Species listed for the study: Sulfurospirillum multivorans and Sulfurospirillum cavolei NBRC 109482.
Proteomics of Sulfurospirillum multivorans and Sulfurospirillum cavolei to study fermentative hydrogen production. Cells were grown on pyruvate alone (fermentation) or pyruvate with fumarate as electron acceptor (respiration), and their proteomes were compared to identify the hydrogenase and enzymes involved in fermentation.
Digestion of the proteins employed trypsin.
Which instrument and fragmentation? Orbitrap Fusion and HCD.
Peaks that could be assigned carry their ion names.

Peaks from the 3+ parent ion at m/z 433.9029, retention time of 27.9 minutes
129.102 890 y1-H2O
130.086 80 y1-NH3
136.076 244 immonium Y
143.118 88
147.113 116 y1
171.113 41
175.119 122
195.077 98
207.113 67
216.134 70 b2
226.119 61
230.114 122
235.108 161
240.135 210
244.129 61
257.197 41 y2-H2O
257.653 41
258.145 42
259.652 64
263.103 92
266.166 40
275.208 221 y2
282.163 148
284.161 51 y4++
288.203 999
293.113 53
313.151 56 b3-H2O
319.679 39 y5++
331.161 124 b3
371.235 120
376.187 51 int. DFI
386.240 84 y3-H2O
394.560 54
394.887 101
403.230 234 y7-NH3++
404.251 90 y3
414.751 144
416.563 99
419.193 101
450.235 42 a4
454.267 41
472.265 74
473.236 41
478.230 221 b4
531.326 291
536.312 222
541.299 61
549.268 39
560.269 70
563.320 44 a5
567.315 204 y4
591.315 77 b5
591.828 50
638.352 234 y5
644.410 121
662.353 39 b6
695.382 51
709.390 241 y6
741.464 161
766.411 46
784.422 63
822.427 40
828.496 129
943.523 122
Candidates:
- SKDFIAAYEKK (prob. 99%)
Elemental formula: C60H94N14O18; Calculated mass: 1298.6871 Da; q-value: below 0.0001; Protein: Branched-chain amino acid binding protein, LivJ-like (SMUL_2131, A0AA86AN70); Protein positions: 279-289; Organism: Sulfurospirillum multivorans; Neutral mass: 1298.687 Da; Order taken from the database: S1-K2
Looks chimeric with: TQKDSPLKDLR [z=3] - y1 (175.119) | b2 (230.114) | y2 (288.203) | b4 (473.236) | y4 (531.326) | b5 (560.269) | y5 (644.410) | y6 (741.464) | y7 (828.496) | y8 (943.523)